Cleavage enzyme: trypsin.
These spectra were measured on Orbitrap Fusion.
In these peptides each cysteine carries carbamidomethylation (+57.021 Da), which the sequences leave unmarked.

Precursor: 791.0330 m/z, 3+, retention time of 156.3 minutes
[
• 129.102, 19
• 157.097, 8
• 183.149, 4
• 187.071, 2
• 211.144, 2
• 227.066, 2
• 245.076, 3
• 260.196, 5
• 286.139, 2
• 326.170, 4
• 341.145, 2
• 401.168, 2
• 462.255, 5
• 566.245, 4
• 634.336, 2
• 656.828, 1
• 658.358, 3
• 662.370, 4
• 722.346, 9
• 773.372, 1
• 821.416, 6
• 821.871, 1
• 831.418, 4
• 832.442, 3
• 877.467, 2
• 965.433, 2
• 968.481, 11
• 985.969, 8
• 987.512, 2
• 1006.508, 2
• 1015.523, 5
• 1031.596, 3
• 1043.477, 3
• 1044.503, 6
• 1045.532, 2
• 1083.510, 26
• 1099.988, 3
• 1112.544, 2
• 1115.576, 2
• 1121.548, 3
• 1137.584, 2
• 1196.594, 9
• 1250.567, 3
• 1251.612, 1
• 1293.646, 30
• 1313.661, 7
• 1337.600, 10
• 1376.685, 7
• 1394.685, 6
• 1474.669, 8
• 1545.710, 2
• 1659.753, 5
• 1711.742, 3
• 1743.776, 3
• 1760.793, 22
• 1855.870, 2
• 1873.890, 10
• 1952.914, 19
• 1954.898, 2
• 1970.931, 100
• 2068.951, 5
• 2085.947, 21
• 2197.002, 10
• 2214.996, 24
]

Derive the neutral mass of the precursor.
That works out to 2370.077 Da: (m/z − 1.00728) × 3.

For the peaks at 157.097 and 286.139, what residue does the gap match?
The gap comes to 129.042. The residue that fits is glutamate (E), residue mass 129.043.

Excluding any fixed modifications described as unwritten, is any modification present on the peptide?
No.

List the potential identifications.
1) GVEDPLTNAHSEDESQSISDLK (prob. 0.99)

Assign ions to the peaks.
260.196: y2
462.255: y4
662.370: y6
877.467: y8
1006.508: y9
1121.548: y10
1337.600: y12
1474.669: y13
1545.710: y14
1659.753: y15
1760.793: y16
1873.890: y17
1970.931: y18
985.969: y18^2
2085.947: y19
1043.477: y19^2
2214.996: y20
157.097: b2
286.139: b3
401.168: b4
1250.567: b12
821.871: y15-NH3^2
1743.776: y16-NH3
1855.870: y17-H2O
1952.914: y18-H2O
2068.951: y19-NH3
2197.002: y20-H2O
129.102: a2
183.149: int. PL-CO
211.144: int. PL
227.066: int. ED-H2O
245.076: int. ED
326.170: int. DPL